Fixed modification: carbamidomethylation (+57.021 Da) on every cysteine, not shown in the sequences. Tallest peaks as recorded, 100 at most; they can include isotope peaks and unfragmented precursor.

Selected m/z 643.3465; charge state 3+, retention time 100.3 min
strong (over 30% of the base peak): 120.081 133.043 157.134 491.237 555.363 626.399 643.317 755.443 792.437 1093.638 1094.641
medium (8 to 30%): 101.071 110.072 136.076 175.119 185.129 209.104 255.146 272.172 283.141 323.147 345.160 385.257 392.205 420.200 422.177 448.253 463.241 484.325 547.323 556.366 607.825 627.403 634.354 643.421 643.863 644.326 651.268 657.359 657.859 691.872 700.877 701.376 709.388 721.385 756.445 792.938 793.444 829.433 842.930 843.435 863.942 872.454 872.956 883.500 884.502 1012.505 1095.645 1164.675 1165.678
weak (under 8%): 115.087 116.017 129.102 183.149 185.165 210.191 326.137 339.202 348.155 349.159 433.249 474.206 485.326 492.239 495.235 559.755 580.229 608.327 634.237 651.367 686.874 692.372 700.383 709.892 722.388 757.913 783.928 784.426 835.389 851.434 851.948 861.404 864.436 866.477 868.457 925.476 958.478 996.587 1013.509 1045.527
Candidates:
#1 ALCPANHAPLQEAAVIPR | very high
Formula: C84H138N26O24S | Calculated monoisotopic mass: 1927.0098 Da | Share of listed intensity explained: 62% | Backbone bonds with an ion: 14 of 17 | Protein: Junction plakoglobin (JUP, P14923) | Residues: 509-526 | Neutral mass: 1927.018 Da | Order not fixed by the main ion series: A1-L2, P4-N6
Assignments:
imm. Q 101.07
imm. H 110.07
imm. C(cam) 133.04
a2 157.13
y1 175.12
b2 185.13
internal-HA 209.10
y2-NH3 255.15
y2 272.17
internal-PAN 283.14
internal-ANH 323.15
internal-PLQ 339.20
b3 345.16
y3 385.26
internal-PANH 420.20
y8-H2O++ 433.25
y4 484.33
y4 isotope 485.33
internal-PANHA 491.24
internal-PANHA isotope 492.24
b5-H2O 495.24
y10++ 547.32
y5 555.36
y5 isotope 556.37
y6 626.40
y6 isotope 627.40
y12++ 651.37
y7 755.44
y7 isotope 756.45
y15-NH3++ 783.93
y15-NH3++ isotope 784.43
y15++ 792.44
y15++ isotope 792.94
y15++ 2nd isotope 793.44
b8 835.39
y16-NH3++ 863.94
y8-NH3 866.48
b17-H2O++ 868.46
y16++ 872.45
y16++ isotope 872.96
y8 883.50
y8 isotope 884.50
y9 996.59
b10 1045.53
y10 1093.64
y10 isotope 1094.64
y10 2nd isotope 1095.65
y11 1164.68
y11 isotope 1165.68

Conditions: Source organism: Homo sapiens. Sample details: material: stimulated saliva; extract: LysC and trypsin digest; method: nano-LC C18 reversed phase, Q Exactive HF, top12 DDA HCD. Spectra were acquired by HCD fragmentation.